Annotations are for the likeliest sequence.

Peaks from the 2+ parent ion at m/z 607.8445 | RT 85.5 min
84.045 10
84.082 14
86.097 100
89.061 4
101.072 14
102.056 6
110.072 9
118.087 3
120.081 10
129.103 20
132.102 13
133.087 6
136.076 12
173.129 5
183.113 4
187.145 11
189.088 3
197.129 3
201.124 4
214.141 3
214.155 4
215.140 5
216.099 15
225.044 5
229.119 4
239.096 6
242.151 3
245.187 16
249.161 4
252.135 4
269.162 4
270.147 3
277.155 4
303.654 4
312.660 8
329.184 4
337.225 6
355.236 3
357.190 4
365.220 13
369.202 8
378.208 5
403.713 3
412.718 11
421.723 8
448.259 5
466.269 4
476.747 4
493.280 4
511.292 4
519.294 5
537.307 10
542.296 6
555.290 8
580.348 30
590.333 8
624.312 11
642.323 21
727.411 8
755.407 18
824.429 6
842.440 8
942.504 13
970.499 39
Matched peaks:
mz,ion
84.045,imm E-H2O
86.097,imm L/I
101.072,imm Q
102.056,imm E
132.102,y1+
173.129,int(SL-CO)
183.113,int(SL-H2O)
189.088,int(TS)
201.124,int(SL)
214.155,int(QL-CO)
216.099,int(SQ)
242.151,int(QL)
245.187,y2+
252.135,int(APT-H2O)
270.147,int(APT)
312.660,b6-H2O++
329.184,int(LSQ)
355.236,y3-H2O+
357.190,b3+
369.202,b7-H2O++
378.208,b7++
412.718,b8-H2O++
421.723,b8++
476.747,b9-H2O++
542.296,b10++
555.290,b5+
624.312,b6-H2O+
642.323,b6+
727.411,a7+
755.407,b7+
824.429,b8-H2O+
842.440,b8+
942.504,a9+
970.499,b9+
Likeliest peptide: REAPTSLSQLL
Probability correct: 99%
Modifications: none | Calculated mass: 1213.6667 Da | Error: +6.4 ppm | Bonds covered: 7 of 10 | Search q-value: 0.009 | Protein match: Nuclear receptor coactivator 6 (NCOA6, Q14686) | Position in protein: 1485-1495 | Species: Homo sapiens | Order taken from the database: R1-A3, P4-T5

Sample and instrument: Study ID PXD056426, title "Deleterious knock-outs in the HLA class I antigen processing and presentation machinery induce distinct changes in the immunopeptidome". Organism: Homo sapiens. The sample: strain: HAP1; material: cultured cells; extract: HLA class I immunopeptides (W6/32 immunoprecipitation). No enzymatic digestion preceded the measurement of these peptides. The mass spectrometer used was Q Exactive HF, with HCD as the fragmentation method.